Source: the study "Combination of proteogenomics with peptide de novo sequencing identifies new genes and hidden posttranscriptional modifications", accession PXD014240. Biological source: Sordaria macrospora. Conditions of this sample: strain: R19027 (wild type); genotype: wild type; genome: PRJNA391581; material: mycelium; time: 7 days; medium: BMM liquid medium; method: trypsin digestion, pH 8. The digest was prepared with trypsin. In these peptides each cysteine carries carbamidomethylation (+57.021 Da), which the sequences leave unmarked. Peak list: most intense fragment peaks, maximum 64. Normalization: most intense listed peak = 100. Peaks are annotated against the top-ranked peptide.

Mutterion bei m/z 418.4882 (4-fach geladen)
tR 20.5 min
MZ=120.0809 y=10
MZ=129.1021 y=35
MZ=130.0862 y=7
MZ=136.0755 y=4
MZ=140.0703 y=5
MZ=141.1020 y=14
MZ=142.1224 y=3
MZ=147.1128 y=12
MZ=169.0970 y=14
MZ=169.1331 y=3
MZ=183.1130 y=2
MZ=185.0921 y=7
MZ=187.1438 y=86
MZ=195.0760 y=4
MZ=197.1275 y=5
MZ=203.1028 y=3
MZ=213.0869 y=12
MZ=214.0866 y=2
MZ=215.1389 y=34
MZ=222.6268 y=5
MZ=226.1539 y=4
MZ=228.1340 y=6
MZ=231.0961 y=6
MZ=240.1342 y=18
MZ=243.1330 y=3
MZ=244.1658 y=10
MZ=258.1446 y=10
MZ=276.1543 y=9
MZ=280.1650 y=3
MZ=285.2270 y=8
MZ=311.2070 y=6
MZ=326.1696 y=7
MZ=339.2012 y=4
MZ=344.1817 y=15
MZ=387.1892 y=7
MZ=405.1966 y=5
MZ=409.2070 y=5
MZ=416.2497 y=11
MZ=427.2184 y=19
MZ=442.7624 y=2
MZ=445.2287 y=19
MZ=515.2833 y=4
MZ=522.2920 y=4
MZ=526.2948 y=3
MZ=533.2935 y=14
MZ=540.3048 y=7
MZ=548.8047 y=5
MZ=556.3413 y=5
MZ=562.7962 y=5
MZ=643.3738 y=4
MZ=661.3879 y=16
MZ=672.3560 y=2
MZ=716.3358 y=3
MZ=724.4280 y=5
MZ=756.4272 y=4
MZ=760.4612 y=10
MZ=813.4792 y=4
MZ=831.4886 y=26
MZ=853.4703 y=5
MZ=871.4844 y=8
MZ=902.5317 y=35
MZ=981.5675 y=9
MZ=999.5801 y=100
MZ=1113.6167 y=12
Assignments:
147.1128  y1
276.1543  y2
405.1966  y3
203.1028  y3^2+
533.2935  y4
661.3879  y5
760.4612  y6
831.4886  y7
416.2497  y7^2+
902.5317  y8
999.5801  y9
1113.6167  y10
215.1389  b2
344.1817  b3
445.2287  b4
672.3560  b6
129.1021  y1-18
130.0862  y1-17
258.1446  y2-18
387.1892  y3-18
515.2833  y4-18
643.3738  y5-18
813.4792  y7-18
442.7624  y8-18^2+
981.5675  y9-18
548.8047  y10-17^2+
197.1275  b2-18
326.1696  b3-18
427.2184  b4-18
540.3048  b5-18
187.1438  a2
141.1020  internal PA-28
169.0970  internal PA
213.0869  internal ET-18
228.1340  internal LN
231.0961  internal ET
240.1342  internal PAA
243.1330  internal IE
339.2012  internal PAAV
Likeliest peptide: TIETLNPAAVKKEEK
Certainty: 0.99
Mods: none; Calculated monoisotopic mass: 1669.9251 Da; Mass error: -0.8 ppm; Bonds covered: 13 of 14; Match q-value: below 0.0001; Protein match: PH domain-containing protein (SMACR_00211, A0A8S9A1B3); Protein positions: 223-237; Organism: Sordaria macrospora; Residues the ladder does not order: T1-I2